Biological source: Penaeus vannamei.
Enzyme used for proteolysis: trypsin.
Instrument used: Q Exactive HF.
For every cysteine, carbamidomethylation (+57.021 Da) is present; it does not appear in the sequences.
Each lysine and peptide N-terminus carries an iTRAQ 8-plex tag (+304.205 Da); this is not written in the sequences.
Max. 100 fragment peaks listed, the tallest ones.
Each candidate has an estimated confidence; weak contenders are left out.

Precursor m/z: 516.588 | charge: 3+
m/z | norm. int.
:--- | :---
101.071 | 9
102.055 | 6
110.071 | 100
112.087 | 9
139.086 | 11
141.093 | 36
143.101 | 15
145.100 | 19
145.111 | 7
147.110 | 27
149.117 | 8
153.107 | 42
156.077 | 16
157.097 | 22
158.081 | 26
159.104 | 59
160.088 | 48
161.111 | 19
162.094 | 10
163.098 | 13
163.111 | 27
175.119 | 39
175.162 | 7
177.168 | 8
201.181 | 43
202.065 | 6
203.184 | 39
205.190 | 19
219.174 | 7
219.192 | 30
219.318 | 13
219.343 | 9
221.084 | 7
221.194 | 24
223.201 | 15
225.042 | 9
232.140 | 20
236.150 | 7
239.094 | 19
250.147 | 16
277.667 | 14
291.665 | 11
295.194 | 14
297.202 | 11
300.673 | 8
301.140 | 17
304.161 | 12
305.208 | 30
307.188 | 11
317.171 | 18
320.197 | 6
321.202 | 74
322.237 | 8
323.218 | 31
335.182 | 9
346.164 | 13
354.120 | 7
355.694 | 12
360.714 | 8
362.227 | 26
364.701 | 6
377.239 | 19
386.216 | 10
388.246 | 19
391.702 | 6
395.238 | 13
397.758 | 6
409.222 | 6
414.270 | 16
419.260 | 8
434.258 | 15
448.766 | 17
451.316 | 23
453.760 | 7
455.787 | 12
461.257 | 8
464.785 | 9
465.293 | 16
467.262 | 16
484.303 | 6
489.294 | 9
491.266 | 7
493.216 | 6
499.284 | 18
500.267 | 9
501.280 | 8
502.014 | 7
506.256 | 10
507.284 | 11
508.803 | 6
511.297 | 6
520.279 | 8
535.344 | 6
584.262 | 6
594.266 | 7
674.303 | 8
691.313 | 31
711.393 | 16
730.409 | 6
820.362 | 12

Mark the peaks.
175.119 y1+ +R, 232.140 y2+ +G, 493.216 y4+ +TC, 594.266 y5+ +T, 691.313 y6+ +P, 346.164 y6++, 820.362 y7+ +E, 362.227 b1+ +G, 499.284 b2+ +H, 250.147 b2++, 300.673 b3++ +T, 364.701 b4++ +Q, 674.303 y6-NH3+, 291.665 b3-H2O++, 355.694 b4-H2O++, 101.071 Imm-Q, 102.055 Imm-E, 110.071 Imm-H, 112.087 Imm-R-NH3

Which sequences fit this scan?
GHTQEPTTCGR (very strong)

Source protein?
Fucosyltransferase (C7M84_023747, A0A423U2Y0), residues 220 to 230.

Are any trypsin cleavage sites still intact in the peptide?
No missed sites.